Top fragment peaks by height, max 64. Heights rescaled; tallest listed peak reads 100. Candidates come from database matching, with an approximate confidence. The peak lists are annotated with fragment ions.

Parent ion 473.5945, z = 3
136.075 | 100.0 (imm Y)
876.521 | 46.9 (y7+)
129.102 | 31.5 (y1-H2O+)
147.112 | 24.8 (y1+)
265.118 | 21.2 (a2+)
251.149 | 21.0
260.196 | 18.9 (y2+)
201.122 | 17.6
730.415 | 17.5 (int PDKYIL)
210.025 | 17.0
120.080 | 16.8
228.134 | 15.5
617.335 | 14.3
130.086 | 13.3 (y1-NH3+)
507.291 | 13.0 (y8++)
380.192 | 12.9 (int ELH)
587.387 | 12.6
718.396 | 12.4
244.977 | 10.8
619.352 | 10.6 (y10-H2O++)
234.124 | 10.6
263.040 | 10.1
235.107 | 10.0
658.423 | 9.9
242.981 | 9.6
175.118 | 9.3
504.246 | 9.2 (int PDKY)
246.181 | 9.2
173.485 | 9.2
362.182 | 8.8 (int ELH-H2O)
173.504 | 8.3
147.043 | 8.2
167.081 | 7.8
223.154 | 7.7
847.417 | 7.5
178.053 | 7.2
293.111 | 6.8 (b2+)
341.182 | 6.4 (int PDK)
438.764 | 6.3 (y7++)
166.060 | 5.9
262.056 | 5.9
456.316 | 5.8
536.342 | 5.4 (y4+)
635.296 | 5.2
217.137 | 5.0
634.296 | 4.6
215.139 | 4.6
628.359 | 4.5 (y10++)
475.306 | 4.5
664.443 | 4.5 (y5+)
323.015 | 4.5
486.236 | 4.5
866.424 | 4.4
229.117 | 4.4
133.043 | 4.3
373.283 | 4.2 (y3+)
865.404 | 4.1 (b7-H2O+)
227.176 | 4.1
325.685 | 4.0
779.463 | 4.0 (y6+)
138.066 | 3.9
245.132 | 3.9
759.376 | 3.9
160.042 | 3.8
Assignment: YELHPDKYILK
Probability: 99%
Formula: C68H103N15O18
Theoretical neutral mass: 1417.7606 Da
Share of listed intensity explained: 52%
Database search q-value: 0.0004
Precursor neutral mass: 1417.762 Da

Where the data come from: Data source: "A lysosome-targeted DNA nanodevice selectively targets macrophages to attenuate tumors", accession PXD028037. Source species: Mus musculus. Protease: trypsin. The mass spectrometer used was Orbitrap Fusion Lumos, with HCD as the fragmentation method.